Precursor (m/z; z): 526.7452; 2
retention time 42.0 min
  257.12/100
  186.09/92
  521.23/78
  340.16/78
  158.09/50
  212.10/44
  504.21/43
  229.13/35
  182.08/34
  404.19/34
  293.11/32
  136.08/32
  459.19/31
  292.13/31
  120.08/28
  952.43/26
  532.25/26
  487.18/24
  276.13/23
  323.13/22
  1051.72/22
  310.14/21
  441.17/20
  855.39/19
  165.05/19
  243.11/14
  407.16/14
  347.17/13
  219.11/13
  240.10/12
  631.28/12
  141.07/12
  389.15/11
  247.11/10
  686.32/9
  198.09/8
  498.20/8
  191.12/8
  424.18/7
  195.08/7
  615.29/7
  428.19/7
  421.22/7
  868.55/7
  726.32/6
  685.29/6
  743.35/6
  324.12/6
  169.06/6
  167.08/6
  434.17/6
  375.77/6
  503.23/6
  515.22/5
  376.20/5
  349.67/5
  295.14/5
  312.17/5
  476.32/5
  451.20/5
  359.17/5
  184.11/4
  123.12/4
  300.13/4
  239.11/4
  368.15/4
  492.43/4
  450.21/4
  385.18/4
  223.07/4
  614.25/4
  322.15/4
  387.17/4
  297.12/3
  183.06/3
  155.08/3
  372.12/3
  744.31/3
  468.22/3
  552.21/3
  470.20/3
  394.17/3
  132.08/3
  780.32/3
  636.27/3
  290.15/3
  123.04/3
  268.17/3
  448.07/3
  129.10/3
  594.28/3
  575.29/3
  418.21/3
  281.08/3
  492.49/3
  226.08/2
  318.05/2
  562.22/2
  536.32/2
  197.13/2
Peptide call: NAAFQPNQY (99%)
Modified residues: none
Molecular formula: C47H65N13O15
Monoisotopic mass: 1051.4723 Da
Error: +3.4 ppm
Explained intensity: 67%
Backbone bonds with an ion: 7 of 8
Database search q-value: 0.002
Source protein: 5'-3' exoribonuclease 2 (XRN2, Q9H0D6)
Position in protein: 901-909
Labelled peaks: 182.08 (y1); 310.14 (y2); 424.18 (y3); 521.23 (y4); 186.09 (b2); 257.12 (b3); 404.19 (b4); 532.25 (b5); 743.35 (b7); 292.13 (y2-H2O); 293.11 (y2-NH3); 407.16 (y3-NH3); 503.23 (y4-H2O); 504.21 (y4-NH3); 169.06 (b2-NH3); 239.11 (b3-H2O); 240.10 (b3-NH3); 387.17 (b4-NH3); 515.22 (b5-NH3); 726.32 (b7-NH3); 158.09 (a2); 229.13 (a3); 376.20 (a4); 184.11 (internal PN-CO); 191.12 (internal AF-CO); 212.10 (internal PN); 219.11 (internal AF); 243.11 (internal NQ); 276.13 (internal FQ); 290.15 (internal AAF); 340.16 (internal QPN); 347.17 (internal AFQ); 418.21 (internal AAFQ); 468.22 (internal QPNQ); 120.08 (imm F); 136.08 (imm Y)

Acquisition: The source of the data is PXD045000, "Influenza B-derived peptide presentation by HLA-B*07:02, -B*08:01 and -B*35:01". Species: Homo sapiens. Experimental condition: strain: C1R.B*35:01; material: B-lymphoblastoid cells; genotype: transfected with HLA-B*35:01; treatment: uninfected; extract: HLA class I peptides immunopurified with W6/32 antibody; fraction: pool 2. Which protease was used? None; the peptides were measured undigested. Data were collected on Q Exactive.